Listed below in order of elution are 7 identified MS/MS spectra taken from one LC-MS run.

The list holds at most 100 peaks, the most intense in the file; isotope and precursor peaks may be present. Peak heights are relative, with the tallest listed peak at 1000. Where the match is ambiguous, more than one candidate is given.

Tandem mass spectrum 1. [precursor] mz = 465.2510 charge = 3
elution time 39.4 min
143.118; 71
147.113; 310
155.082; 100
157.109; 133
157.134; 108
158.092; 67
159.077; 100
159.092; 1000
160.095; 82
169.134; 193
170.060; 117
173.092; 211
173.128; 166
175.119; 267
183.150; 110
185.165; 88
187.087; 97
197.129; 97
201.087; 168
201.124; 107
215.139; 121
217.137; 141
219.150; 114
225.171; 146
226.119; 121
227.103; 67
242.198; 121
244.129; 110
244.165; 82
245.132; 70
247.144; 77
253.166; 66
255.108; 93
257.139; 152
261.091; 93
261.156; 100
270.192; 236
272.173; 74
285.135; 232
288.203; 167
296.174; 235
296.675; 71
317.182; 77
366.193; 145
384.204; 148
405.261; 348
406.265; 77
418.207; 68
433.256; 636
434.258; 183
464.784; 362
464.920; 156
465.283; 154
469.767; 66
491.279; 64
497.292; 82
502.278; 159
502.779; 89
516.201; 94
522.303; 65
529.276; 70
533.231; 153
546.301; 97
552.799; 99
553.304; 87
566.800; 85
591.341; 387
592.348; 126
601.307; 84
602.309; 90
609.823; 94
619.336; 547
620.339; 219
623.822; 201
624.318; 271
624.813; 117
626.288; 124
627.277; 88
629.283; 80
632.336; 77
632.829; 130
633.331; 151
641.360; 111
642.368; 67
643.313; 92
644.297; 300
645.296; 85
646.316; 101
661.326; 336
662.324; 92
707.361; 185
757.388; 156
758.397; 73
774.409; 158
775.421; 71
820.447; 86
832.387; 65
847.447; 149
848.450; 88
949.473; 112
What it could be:
1. RLYWIDRENK with an M+1 precursor - 99%
Calculated mass: 1391.7310 Da | Bonds covered: 8 of 9 | Protein match: Low-density lipoprotein receptor-related protein 2 (LRP2, F6ZGI6)
Assigned peaks: 147.11 is y1 | 159.09 is Imm-W | 160.10 is Imm-W iso1 | 187.09 is y3-17^2+ | 242.20 is a2 | 244.13 is y2-17 | 253.17 is b2-17 | 261.16 is y2 | 270.19 is b2 | 405.26 is a3 | 406.27 is a3 iso1 | 433.26 is b3 | 434.26 is b3 iso1 | 464.92 is p^3+ | 502.28 is b7^2+ | 502.78 is b7^2+ iso1 | 529.28 is y4-17 | 546.30 is y4 | 566.80 is b8^2+ | 591.34 is a4 | 592.35 is a4 iso1 | 602.31 is b4-17 | 609.82 is y9-18^2+ | 619.34 is b4 | 620.34 is b4 iso1 | 623.82 is b9^2+ | 624.32 is b9^2+ iso1 | 643.31 is y5-18 | 644.30 is y5-17 | 645.30 is y5-17 iso1 | 661.33 is y5 | 662.32 is y5 iso1 | 757.39 is y6-17 | 758.40 is y6-17 iso1 | 774.41 is y6 | 847.45 is b6 | 848.45 is b6 iso1

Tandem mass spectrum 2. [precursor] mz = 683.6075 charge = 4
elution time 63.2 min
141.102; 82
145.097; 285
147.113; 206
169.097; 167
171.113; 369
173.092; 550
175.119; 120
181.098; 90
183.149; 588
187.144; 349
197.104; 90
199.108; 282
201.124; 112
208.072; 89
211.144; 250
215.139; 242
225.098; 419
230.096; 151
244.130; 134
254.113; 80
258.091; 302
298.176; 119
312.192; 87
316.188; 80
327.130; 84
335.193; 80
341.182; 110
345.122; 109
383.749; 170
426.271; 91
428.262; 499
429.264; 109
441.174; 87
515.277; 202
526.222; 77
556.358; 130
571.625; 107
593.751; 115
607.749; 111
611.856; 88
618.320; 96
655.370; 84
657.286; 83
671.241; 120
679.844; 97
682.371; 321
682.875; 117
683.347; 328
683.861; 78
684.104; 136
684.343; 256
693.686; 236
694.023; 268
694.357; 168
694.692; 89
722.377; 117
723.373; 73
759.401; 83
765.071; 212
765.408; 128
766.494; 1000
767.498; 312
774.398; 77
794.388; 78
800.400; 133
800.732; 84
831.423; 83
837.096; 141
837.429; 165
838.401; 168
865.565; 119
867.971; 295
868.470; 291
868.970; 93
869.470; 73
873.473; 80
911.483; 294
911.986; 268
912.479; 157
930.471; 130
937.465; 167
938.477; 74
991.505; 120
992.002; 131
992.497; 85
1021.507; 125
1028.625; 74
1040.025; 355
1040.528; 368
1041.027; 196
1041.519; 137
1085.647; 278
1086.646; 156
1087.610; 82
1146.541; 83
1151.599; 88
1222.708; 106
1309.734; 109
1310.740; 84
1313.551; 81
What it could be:
1. TAAPLPTPC[Carbamidomethyl]SPNDVSHGYVPIKPGVR with an M+1 precursor - 99%
Calculated mass: 2729.3959 Da | Bonds covered: 16 of 25 | Protein match: Bifunctional epoxide hydrolase 2 (EPHX2, F7C407)
Assigned peaks: 145.10 is a2 | 173.09 is b2 | 175.12 is y1 | 244.13 is b3 | 312.19 is LPT internal | 327.13 is PND internal | 341.18 is b4 | 345.12 is PC[Carbamidomethyl]S internal | 383.75 is y7^2+ | 428.26 is y4 | 429.26 is y4 iso1 | 556.36 is y5 | 611.86 is y11^2+ | 655.37 is y12^2+ | 693.69 is y19^3+ | 694.02 is y19^3+ iso1 | 694.36 is y19^3+ iso2 | 694.69 is y19^3+ iso3 | 766.49 is y7 | 767.50 is y7 iso1 | 865.57 is y8 | 867.97 is y16^2+ | 868.47 is y16^2+ iso1 | 868.97 is y16^2+ iso2 | 869.47 is y16^2+ iso3 | 911.48 is y17^2+ | 911.99 is y17^2+ iso1 | 991.51 is y18^2+ | 992.00 is y18^2+ iso1 | 992.50 is y18^2+ iso2 | 1028.63 is y9 | 1040.03 is y19^2+ | 1040.53 is y19^2+ iso1 | 1041.03 is y19^2+ iso2 | 1085.65 is y10 | 1086.65 is y10 iso1 | 1222.71 is y11 | 1309.73 is y12 | 1310.74 is y12 iso1

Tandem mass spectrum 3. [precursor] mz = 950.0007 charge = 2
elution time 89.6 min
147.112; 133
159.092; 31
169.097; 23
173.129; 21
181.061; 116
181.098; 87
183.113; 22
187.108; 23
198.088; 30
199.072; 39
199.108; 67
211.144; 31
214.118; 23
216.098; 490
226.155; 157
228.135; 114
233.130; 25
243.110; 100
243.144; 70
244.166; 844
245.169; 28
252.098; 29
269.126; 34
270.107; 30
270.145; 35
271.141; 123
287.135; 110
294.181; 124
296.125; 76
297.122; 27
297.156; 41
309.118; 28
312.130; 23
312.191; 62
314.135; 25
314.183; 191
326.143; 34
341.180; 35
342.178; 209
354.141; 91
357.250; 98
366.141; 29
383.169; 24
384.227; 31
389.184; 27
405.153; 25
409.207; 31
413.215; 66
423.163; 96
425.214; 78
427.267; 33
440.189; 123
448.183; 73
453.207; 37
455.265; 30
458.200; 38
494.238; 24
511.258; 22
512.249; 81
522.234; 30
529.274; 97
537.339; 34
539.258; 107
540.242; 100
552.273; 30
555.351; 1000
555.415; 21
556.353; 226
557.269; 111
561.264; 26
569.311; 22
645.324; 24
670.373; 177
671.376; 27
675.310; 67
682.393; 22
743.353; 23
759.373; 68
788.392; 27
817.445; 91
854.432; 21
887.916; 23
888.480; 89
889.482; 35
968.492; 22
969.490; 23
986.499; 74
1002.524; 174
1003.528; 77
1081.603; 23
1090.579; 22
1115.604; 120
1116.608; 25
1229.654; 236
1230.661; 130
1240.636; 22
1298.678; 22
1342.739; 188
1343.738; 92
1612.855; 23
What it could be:
1. SQAGGGVINLNAFDPTLPK - 99%
Calculated mass: 1897.9898 Da | Bonds covered: 14 of 18 | Protein match: Fumarylacetoacetate hydrolase domain containing 2A (FAHD2A, A0A5F5PJB5)
Assigned peaks: 147.11 is y1 | 181.10 is PT-18 internal | 198.09 is b2-18 | 199.07 is b2-17 | 199.11 is PT internal | 211.14 is LP internal | 214.12 is GGV internal | 216.10 is b2 | 226.16 is y2-18 | 228.14 is IN internal | 243.11 is AGGG internal | 244.17 is y2 | 245.17 is y2 iso1 | 269.13 is b3-18 | 270.11 is b3-17 | 271.14 is GGGV internal | 287.14 is b3 | 294.18 is PTL-18 internal | 296.13 is DPT-18 internal | 312.19 is PTL internal | 314.14 is DPT internal | 326.14 is b4-18 | 342.18 is NLN internal | 357.25 is y3 | 383.17 is b5-18 | 384.23 is GVIN internal | 413.22 is NLNA internal | 440.19 is b6-18 | 448.18 is NAFD internal | 458.20 is b6 | 529.27 is a7 | 537.34 is y5-18 | 539.26 is b7-18 | 540.24 is b7-17 | 555.35 is y5 | 556.35 is y5 iso1 | 557.27 is b7 | 670.37 is y6 | 671.38 is y6 iso1 | 817.45 is y7 | 888.48 is y8 | 889.48 is y8 iso1 | 1002.52 is y9 | 1003.53 is y9 iso1 | 1115.60 is y10 | 1116.61 is y10 iso1 | 1229.65 is y11 | 1230.66 is y11 iso1 | 1342.74 is y12 | 1343.74 is y12 iso1 | 1612.86 is y16

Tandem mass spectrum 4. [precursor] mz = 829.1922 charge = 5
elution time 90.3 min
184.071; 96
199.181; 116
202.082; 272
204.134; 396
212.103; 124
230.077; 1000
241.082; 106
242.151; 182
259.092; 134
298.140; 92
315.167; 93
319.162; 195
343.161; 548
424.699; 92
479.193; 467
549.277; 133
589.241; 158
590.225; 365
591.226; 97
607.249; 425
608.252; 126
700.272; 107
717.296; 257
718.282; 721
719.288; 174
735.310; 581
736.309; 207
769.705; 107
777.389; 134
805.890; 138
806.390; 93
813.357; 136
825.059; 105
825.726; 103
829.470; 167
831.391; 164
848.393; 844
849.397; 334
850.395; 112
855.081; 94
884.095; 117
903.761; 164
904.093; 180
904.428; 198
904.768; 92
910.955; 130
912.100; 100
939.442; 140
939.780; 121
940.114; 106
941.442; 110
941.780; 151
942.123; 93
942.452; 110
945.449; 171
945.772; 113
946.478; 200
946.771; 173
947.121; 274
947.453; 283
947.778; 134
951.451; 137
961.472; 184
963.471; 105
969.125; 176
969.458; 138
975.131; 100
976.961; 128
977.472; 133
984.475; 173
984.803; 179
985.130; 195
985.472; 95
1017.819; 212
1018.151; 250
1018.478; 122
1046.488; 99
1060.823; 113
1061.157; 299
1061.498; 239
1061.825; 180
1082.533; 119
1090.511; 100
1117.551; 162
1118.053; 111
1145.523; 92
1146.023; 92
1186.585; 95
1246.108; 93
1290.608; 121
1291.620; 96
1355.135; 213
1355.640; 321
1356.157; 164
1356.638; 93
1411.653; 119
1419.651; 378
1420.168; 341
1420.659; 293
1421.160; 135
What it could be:
1. NDIPNSHILDQYRNASNPLAHYDTTAEEILQQC[Carbamidomethyl]DGK with an M+1 precursor - 90%
Calculated mass: 4139.9243 Da | Bonds covered: 14 of 35 | Protein match: Cystathionine beta-synthase (LOC100146156, A0A9R8NCK6)
Assigned peaks: 202.08 is a2 | 204.13 is y2 | 212.10 is PN internal | 230.08 is b2 | 241.08 is EE-18 internal | 242.15 is LQ internal | 259.09 is EE internal | 315.17 is a3 | 319.16 is y3 | 343.16 is b3 | 424.70 is y7^2+ | 479.19 is y4 | 549.28 is PNSHI internal | 589.24 is y5-18 | 590.23 is y5-17 | 591.23 is y5-17 iso1 | 607.25 is y5 | 608.25 is y5 iso1 | 717.30 is y6-18 | 718.28 is y6-17 | 719.29 is y6-17 iso1 | 735.31 is y6 | 736.31 is y6 iso1 | 848.39 is y7 | 849.40 is y7 iso1 | 850.40 is y7 iso2 | 961.47 is y8 | 976.96 is b17^2+ | 1017.82 is b27^3+ | 1018.15 is b27^3+ iso1 | 1018.48 is b27^3+ iso2 | 1046.49 is y18^2+ | 1060.82 is b28^3+ | 1061.16 is b28^3+ iso1 | 1061.50 is b28^3+ iso2 | 1061.83 is b28^3+ iso3 | 1090.51 is y9 | 1117.55 is b20^2+ | 1118.05 is b20^2+ iso1 | 1290.61 is y11 | 1291.62 is y11 iso1

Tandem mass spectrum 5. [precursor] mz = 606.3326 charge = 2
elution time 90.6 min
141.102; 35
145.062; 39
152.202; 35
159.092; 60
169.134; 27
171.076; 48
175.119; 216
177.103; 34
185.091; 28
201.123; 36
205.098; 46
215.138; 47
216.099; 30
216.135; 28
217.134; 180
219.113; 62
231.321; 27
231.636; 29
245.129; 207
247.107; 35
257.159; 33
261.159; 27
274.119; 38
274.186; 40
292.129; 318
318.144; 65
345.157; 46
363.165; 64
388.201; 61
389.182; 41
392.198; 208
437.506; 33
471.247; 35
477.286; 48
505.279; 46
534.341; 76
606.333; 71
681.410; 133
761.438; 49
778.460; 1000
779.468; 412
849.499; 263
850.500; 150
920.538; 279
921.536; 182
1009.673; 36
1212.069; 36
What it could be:
1. SGFAAPFFIVR - 99%
Calculated mass: 1210.6499 Da | Bonds covered: 8 of 10 | Protein match: Cytochrome c oxidase subunit 7C, mitochondrial (A0A3Q2I0G5)
Assigned peaks: 145.06 is b2 | 175.12 is y1 | 177.10 is GF-28 internal | 205.10 is GF internal | 217.13 is PF-28 internal | 219.11 is FA internal | 245.13 is PF internal | 257.16 is y2-17 | 261.16 is FI internal | 274.12 is b3-18 | 274.19 is y2 | 292.13 is b3 | 345.16 is b4-18 | 363.17 is b4 | 392.20 is PFF internal | 505.28 is PFFI internal | 534.34 is y4 | 606.33 is p^2+ | 681.41 is y5 | 761.44 is y6-17 | 778.46 is y6 | 779.47 is y6 iso1 | 849.50 is y7 | 850.50 is y7 iso1 | 920.54 is y8 | 921.54 is y8 iso1

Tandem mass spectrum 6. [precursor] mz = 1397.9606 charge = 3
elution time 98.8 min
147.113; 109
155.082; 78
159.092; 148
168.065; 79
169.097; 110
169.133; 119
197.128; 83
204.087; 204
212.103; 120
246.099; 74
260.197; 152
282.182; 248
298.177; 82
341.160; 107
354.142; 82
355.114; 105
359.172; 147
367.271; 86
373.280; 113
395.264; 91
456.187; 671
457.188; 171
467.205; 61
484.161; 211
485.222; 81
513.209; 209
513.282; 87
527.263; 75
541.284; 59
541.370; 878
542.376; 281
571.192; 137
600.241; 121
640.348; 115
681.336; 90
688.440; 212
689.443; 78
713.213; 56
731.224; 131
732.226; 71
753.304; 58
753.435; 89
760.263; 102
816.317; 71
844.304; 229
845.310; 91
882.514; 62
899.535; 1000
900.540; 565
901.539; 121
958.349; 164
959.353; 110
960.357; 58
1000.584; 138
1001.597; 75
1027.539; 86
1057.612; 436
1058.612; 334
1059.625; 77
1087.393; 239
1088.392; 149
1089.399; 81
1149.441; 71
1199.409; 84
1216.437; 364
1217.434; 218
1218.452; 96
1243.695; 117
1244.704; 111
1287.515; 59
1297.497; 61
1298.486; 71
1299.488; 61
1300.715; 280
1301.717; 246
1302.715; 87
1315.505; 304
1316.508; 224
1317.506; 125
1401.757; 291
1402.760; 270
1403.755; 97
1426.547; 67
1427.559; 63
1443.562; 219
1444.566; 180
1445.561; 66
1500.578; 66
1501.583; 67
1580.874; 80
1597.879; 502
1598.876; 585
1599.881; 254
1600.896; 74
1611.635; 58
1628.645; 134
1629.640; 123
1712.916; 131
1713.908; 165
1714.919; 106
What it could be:
1. GC[Carbamidomethyl]HESC[Carbamidomethyl]LNEEVQGQGFC[Carbamidomethyl]SGPGWDPVTGWGTPNFPALLK with an M+3 precursor - 99%
Calculated mass: 4187.8564 Da | Bonds covered: 25 of 37 | Protein match: Tripeptidyl-peptidase 1 (TPP1, F6TJX5)
Assigned peaks: 147.11 is y1 | 155.08 is GP internal | 159.09 is Imm-W | 169.10 is PA internal | 169.13 is PV-28 internal | 197.13 is PV internal | 212.10 is PN internal | 260.20 is y2 | 282.18 is PAL internal | 298.18 is PVT internal | 341.16 is PGW internal | 354.14 is HES internal | 355.11 is b3 | 359.17 is PNF internal | 373.28 is y3 | 395.26 is PALL internal | 456.19 is PGWD internal | 457.19 is PGWD internal iso1 | 484.16 is b4 | 527.26 is PNFPA internal | 541.37 is y5 | 542.38 is y5 iso1 | 571.19 is b5 | 640.35 is PNFPAL internal | 688.44 is y6 | 689.44 is y6 iso1 | 713.21 is b6-18 | 731.22 is b6 | 732.23 is b6 iso1 | 816.32 is a7 | 844.30 is b7 | 845.31 is b7 iso1 | 882.51 is y8-17 | 899.54 is y8 | 900.54 is y8 iso1 | 901.54 is y8 iso2 | 958.35 is b8 | 959.35 is b8 iso1 | 960.36 is b8 iso2 | 1000.58 is y9 | 1057.61 is y10 | 1058.61 is y10 iso1 | 1087.39 is b9 | 1088.39 is b9 iso1 | 1089.40 is b9 iso2 | 1199.41 is b10-17 | 1216.44 is b10 | 1217.43 is b10 iso1 | 1243.70 is y11 | 1244.70 is y11 iso1 | 1287.52 is a11 | 1297.50 is b11-18 | 1298.49 is b11-17 | 1299.49 is b11-17 iso1 | 1300.72 is y12 | 1301.72 is y12 iso1 | 1302.72 is y12 iso2 | 1315.51 is b11 | 1316.51 is b11 iso1 | 1317.51 is b11 iso2 | 1401.76 is y13 | 1402.76 is y13 iso1 | 1403.76 is y13 iso2 | 1426.55 is b12-17 | 1427.56 is b12-17 iso1 | 1443.56 is b12 | 1444.57 is b12 iso1 | 1445.56 is b12 iso2 | 1500.58 is b13 | 1501.58 is b13 iso1 | 1597.88 is y15 | 1598.88 is y15 iso1 | 1599.88 is y15 iso2 | 1600.90 is y15 iso3 | 1611.64 is b14-17 | 1628.65 is b14 | 1629.64 is b14 iso1 | 1712.92 is y16 | 1713.91 is y16 iso1 | 1714.92 is y16 iso2

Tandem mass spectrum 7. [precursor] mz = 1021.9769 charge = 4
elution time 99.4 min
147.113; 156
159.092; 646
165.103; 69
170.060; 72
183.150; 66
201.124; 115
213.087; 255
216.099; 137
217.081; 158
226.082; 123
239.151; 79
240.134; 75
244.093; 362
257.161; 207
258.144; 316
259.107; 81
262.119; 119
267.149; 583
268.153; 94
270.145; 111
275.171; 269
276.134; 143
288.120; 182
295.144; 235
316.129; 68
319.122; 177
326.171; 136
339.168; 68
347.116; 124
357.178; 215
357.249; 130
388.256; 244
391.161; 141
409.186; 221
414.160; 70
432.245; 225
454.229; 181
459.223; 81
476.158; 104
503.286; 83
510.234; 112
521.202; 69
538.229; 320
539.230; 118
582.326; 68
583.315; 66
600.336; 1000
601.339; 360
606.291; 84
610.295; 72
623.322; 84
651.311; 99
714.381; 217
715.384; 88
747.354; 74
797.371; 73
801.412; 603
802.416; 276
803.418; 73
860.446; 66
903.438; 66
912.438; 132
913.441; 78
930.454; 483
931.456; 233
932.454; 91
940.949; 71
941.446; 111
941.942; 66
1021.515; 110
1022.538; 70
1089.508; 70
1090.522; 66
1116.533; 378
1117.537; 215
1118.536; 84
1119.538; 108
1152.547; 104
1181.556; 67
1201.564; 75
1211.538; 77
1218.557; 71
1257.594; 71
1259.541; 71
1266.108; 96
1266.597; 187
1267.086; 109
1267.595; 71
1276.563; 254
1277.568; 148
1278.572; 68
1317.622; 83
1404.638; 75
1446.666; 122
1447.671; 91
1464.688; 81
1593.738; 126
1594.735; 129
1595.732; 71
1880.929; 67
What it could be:
1. FFNEISTVFPDHFIHLGGDEVEFQC[Carbamidomethyl]WESNPDIQK with an M+3 precursor - 99%
Calculated mass: 4080.8629 Da | Bonds covered: 15 of 33 | Protein match: Beta-hexosaminidase (HEXB, F6VE62)
Assigned peaks: 147.11 is y1 | 159.09 is Imm-W | 201.12 is IS internal | 213.09 is PD internal | 216.10 is NE-28 internal | 217.08 is ES internal | 226.08 is NE-18 internal | 244.09 is NE internal | 257.16 is y2-18 | 258.14 is y2-17 | 262.12 is FN internal | 267.15 is a2 | 268.15 is a2 iso1 | 275.17 is y2 | 276.13 is FQ internal | 295.14 is b2 | 316.13 is WE internal | 319.12 is C[Carbamidomethyl]W-28 internal | 326.17 is PDI internal | 339.17 is NEI-18 internal | 347.12 is C[Carbamidomethyl]W internal | 357.18 is NEI internal | 388.26 is y3 | 391.16 is FNE internal | 409.19 is b3 | 414.16 is SNPD internal | 454.23 is PDIQ internal | 459.22 is VFPD internal | 476.16 is C[Carbamidomethyl]WE internal | 503.29 is y4 | 510.23 is a4 | 521.20 is b4-17 | 538.23 is b4 | 539.23 is b4 iso1 | 582.33 is y5-18 | 583.32 is y5-17 | 600.34 is y5 | 601.34 is y5 iso1 | 610.30 is PDHFI internal | 623.32 is a5 | 651.31 is b5 | 714.38 is y6 | 715.38 is y6 iso1 | 747.35 is PDHFIH internal | 801.41 is y7 | 802.42 is y7 iso1 | 803.42 is y7 iso2 | 912.44 is y8-18 | 913.44 is y8-18 iso1 | 930.45 is y8 | 931.46 is y8 iso1 | 932.45 is y8 iso2 | 1116.53 is y9 | 1117.54 is y9 iso1 | 1118.54 is y9 iso2 | 1119.54 is y9 iso3 | 1257.59 is b22-17^2+ | 1259.54 is y10-17 | 1266.11 is b22^2+ | 1276.56 is y10 | 1277.57 is y10 iso1 | 1278.57 is y10 iso2

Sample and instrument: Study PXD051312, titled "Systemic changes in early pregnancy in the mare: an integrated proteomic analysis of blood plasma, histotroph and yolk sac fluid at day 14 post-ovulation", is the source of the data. The biological material was derived from Equus caballus. The study examines systemic proteome changes in early equine pregnancy by comparing blood plasma from pregnant and non-pregnant Thoroughbred mares at day 14 after ovulation. Plasma results were aligned with proteomes of uterine fluid (histotroph) and conceptus yolk sac fluid from 14-day pregnant mares. Proteolytic enzyme: trypsin. Which fragmentation method? HCD.